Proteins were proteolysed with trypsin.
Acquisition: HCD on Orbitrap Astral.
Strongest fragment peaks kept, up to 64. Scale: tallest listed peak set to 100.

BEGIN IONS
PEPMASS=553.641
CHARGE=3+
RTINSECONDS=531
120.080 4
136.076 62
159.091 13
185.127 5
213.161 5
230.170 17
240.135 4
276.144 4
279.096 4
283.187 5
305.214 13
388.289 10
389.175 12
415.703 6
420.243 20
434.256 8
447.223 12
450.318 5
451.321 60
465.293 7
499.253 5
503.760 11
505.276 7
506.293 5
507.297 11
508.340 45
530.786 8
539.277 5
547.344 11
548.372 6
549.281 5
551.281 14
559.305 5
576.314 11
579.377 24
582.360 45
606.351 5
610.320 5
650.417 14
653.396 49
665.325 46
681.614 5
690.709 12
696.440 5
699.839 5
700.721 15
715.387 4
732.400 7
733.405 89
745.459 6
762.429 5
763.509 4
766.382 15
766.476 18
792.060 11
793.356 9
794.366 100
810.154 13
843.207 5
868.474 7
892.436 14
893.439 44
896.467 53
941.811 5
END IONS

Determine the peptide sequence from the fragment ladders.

The precursor, m/z 553.641 with charge state 3+, has neutral mass 1657.901 Da.

Starting from water plus a proton (19.018), the y series reads from the C-terminus:
y1 451.321: +432.303 = K(+304.21)
y2 582.360: +131.039 = M
y3 653.396: +71.036 = A
y4 766.476: +113.080 = L/I
Last y ion to whole peptide (MH+): 892.43 = a gap, not read here

b series read N-terminus first; origin at a proton (1.007):
b1 420.243: +419.236 = D with the terminal +304.21
b2 551.281: +131.038 = M
b3 665.325: +114.044 = N
b4 794.366: +129.041 = E
b5 893.439: +99.073 = V

Matched to [TMTpro]-DMNEVLAMK[TMTpro], 1657.903 Da calc. The ladders do not distinguish L from I.

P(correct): 0.99
Matched peaks:
  451.321 y1
  582.360 y2
  653.396 y3
  766.476 y4
  420.243 b1
  551.281 b2
  665.325 b3
  794.366 b4
  893.439 b5
  305.214 tag ion